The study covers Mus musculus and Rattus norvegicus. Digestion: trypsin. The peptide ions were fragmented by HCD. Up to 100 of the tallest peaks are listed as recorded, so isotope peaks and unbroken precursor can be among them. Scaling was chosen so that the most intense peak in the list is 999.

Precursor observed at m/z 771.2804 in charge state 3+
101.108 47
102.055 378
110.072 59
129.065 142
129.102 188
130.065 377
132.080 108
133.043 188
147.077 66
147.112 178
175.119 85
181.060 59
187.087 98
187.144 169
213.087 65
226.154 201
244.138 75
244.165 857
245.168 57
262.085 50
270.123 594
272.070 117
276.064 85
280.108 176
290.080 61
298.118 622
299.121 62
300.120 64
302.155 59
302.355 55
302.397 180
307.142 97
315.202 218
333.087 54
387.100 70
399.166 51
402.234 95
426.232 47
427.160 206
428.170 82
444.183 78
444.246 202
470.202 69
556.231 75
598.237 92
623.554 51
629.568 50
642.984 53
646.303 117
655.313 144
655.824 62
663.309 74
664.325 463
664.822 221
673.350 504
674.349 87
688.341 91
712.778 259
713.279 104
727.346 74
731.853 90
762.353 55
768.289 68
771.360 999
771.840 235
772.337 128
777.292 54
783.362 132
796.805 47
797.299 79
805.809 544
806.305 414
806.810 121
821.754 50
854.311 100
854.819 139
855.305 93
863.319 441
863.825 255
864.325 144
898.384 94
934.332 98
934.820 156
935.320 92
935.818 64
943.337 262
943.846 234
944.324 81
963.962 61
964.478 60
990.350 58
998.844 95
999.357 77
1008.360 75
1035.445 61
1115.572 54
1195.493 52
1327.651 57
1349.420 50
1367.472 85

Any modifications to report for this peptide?
Yes, the following: cyclisation to pyroglutamate on the N-terminus, carbamidomethylation on C4 and carbamidomethylation on C10.

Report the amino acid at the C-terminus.
K = lysine.

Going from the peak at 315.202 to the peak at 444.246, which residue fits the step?
Delta = 129.044; match: glutamate (E) (residue mass 129.043).

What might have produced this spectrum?
  [Gln->pyro-Glu]-QWEC[Carbamidomethyl]DGENDC[Carbamidomethyl]HDHSDEAPK (prob. 0.99)

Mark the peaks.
{"101.108": "K immonium", "102.055": "E immonium", "110.072": "H immonium", "129.102": "y1-H2O", "133.043": "C(cam) immonium", "147.112": "y1", "226.154": "y2-H2O", "244.165": "y2", "245.168": "y2 M+1", "262.085": "int(EC[Carbamidomethyl]-CO)", "270.123": "a2", "272.070": "int(EC[Carbamidomethyl]-H2O)", "276.064": "int(C[Carbamidomethyl]D)", "280.108": "b2-H2O", "290.080": "int(EC[Carbamidomethyl])", "298.118": "b2", "299.121": "b2 M+1", "315.202": "y3", "333.087": "int(C[Carbamidomethyl]DG)", "399.166": "a3", "426.232": "y4-H2O", "427.160": "b3", "428.170": "b3 M+1", "444.246": "y4", "598.237": "y10++", "646.303": "y6", "712.778": "y12++", "713.279": "y12++ M+1", "768.289": "y13-H2O++", "777.292": "y13++", "783.362": "y7", "796.805": "y14-H2O++", "797.299": "y14-NH3++", "805.809": "y14++", "806.305": "y14++ M+1", "806.810": "y14++ M+2", "854.311": "y15-H2O++", "854.819": "y15-H2O++ M+1", "863.319": "y15++", "863.825": "y15++ M+1", "864.325": "y15++ M+2", "898.384": "y8", "934.332": "y16-H2O++", "934.820": "y16-H2O++ M+1", "935.320": "y16-H2O++ M+2", "935.818": "y16-H2O++ M+3", "943.337": "y16++", "943.846": "y16++ M+1", "998.844": "y17-H2O++", "999.357": "y17-H2O++ M+1", "1035.445": "y9"}

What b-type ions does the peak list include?
b2 and b3.

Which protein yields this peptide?
Prolow-density lipoprotein receptor-related protein 1 (Lrp1, Q91ZX7, Mus musculus), residues 2876 to 2894; number of other genes with the same peptide: 1.

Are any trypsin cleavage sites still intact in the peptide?
It has none.

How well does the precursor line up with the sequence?
The calculated value is m/z 771.2799, and the resulting error is +0.7 ppm.